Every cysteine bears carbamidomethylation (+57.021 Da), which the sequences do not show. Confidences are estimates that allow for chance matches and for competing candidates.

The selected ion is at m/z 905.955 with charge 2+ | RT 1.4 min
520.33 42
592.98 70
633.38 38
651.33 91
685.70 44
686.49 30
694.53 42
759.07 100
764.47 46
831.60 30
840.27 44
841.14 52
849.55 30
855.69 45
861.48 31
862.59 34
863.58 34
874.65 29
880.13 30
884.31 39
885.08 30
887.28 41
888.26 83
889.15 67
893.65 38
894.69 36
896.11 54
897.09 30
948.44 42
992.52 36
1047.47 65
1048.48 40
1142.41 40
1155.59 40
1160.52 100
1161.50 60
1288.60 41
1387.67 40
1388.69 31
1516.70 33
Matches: {"TPGGDVEYEVLKVEYL": "99%"}
Cleavages seen: 9 of 15; Stretches of unproven order: P2-E7, Y15-L16
Explained peaks: 651.33 (y5), 764.47 (y6), 855.69 (y15(2+)), 863.58 (y7), 948.44 (b9), 992.52 (y8), 1047.47 (b10), 1048.48 (b10 13C), 1155.59 (y9), 1160.52 (b11), 1161.50 (b11 13C), 1288.60 (b12), 1387.67 (b13), 1388.69 (b13 13C), 1516.70 (b14)

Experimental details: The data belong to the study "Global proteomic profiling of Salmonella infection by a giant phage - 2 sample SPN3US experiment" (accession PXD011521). The proteins had been digested by trypsin. Instrument for these spectra: LTQ Orbitrap Velos. Low-resolution MS/MS; allow 0.5 m/z on fragment masses.